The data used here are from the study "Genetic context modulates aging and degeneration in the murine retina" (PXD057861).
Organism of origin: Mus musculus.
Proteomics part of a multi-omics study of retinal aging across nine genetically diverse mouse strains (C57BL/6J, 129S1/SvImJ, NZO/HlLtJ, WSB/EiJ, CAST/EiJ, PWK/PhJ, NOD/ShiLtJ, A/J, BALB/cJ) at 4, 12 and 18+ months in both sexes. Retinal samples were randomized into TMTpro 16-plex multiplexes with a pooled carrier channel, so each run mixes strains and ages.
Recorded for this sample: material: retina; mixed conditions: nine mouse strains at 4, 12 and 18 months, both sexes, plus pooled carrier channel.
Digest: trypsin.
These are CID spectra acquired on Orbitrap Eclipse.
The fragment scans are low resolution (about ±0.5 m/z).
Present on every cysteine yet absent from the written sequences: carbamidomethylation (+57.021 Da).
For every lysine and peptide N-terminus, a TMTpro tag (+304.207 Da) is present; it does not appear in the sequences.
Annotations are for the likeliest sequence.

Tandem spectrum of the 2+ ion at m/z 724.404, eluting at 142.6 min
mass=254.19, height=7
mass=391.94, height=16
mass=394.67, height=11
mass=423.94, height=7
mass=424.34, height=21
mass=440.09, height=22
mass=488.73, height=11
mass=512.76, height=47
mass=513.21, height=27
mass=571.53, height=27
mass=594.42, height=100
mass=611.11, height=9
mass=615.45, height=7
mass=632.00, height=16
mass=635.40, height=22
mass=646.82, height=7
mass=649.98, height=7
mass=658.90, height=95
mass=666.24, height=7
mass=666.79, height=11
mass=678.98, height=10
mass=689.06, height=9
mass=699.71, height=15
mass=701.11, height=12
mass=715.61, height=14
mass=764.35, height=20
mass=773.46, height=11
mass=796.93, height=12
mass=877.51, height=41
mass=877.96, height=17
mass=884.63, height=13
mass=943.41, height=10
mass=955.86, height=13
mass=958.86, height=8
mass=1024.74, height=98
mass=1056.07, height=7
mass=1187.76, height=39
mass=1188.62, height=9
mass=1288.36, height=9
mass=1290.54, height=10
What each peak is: y3+ at 424.34 | y4+ at 571.53 | y5-H2O+ at 666.24 | precursor-H2O++ at 715.61 | b5+ at 764.35 | b6+ at 877.51 | y7+ at 884.63 | y8+ at 955.86 | b7+ at 1024.74 | b8+ at 1187.76 | b8+ 13C at 1188.62
Assignment: STAISLFYEL 99%
Theoretical neutral mass: 1446.7931 Da
Share of listed intensity explained: 35%
Backbone bonds with an ion: 6 of 9
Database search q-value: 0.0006
Source protein: Elongation factor 2 (Eef2, P58252)
Species: Mus musculus
Observed mass: 1446.793 Da
Specificity: one end was not made by the enzyme
Order not fixed by the main ion series: S1-T2, I4-S5, E9-L10